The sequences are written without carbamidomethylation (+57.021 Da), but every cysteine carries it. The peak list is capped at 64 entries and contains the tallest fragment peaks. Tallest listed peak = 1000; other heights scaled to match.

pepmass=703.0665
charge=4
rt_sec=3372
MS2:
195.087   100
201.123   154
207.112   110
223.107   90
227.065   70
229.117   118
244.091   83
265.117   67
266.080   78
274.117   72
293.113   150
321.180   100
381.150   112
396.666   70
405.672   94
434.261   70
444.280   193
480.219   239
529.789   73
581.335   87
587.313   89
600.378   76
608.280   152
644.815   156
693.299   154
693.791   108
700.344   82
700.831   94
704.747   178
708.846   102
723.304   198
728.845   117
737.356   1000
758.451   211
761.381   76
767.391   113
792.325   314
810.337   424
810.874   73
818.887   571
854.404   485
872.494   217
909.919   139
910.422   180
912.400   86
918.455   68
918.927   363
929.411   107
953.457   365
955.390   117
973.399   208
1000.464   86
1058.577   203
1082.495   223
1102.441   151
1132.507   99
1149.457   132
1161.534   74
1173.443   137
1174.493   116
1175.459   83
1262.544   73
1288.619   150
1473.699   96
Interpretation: GHGEVQDSYEAYGQDDWNGTRPSLK
P(correct): 99%
Modified residues: none | Chemical formula: C120H173N35O44 | Precursor mass error: -0.2 ppm | Explained intensity: 69% | Cleavages seen: 17 of 24 | Observed mass: 2808.237 Da | Residues whose order the peaks leave open: G1-H2, G3-E4, G19-T20, P22-K25
Matched peaks:
195.087 b2
201.123 int. SL
229.117 int. EV
244.091 int. QD
265.117 int. YE-CO
293.113 int. YE
381.150 b4
396.666 b8-H2O 2+
405.672 b8 2+
444.280 y4
480.219 b5
529.789 y9 2+
600.378 y5
608.280 b6
644.815 y11 2+
708.846 y12 2+
723.304 b7
728.845 y13-NH3 2+
737.356 y13 2+
758.451 y7
792.325 b8-H2O
810.337 b8
818.887 y14 2+
854.404 y15 2+
872.494 y8
909.919 y16-H2O 2+
910.422 y16-NH3 2+
918.927 y16 2+
955.390 b9-H2O
973.399 b9
1000.464 y17 2+
1058.577 y9
1102.441 b10
1288.619 y11
1473.699 y13

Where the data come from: The specimen is from Homo sapiens. Sample details: strain: K562; treatment: none (nuclear proteome); extract: nuclear extract, FASP digest; method: label-free, SAX fractionation; fraction: SAX pH 3. Fragmentation used: HCD.